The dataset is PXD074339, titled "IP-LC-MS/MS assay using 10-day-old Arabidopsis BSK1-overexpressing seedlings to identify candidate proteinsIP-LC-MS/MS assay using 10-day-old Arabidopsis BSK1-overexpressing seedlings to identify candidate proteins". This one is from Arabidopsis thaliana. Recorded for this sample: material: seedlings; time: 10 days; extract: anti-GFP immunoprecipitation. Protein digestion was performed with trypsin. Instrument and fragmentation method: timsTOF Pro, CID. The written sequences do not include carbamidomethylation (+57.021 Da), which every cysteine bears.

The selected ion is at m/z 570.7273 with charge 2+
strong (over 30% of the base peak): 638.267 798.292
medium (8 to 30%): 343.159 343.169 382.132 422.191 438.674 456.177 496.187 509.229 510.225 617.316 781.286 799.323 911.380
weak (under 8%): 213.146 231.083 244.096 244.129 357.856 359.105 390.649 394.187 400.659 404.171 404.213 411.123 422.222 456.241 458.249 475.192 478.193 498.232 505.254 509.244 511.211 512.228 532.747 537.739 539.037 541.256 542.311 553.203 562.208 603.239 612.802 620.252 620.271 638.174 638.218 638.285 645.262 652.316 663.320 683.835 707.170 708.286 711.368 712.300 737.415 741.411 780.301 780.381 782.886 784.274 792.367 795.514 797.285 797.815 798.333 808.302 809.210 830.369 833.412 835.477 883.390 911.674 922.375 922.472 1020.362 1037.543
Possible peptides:
- DNLCESCSR: fairly confident
Mods: only the fixed ones | Calculated mass: 1139.4336 Da | Precursor error: +5.7 ppm | Explained intensity: 35% | Measured neutral mass: 1139.440 Da
Fragment assignments:
- b(3), 343.159
- y(6)-H2O^2, 390.649
- y(3)-H2O, 404.171
- precursor-NH3^2, 562.208
- y(5)-H2O, 620.252
- y(5), 638.267
- y(6), 798.292
- y(7), 911.380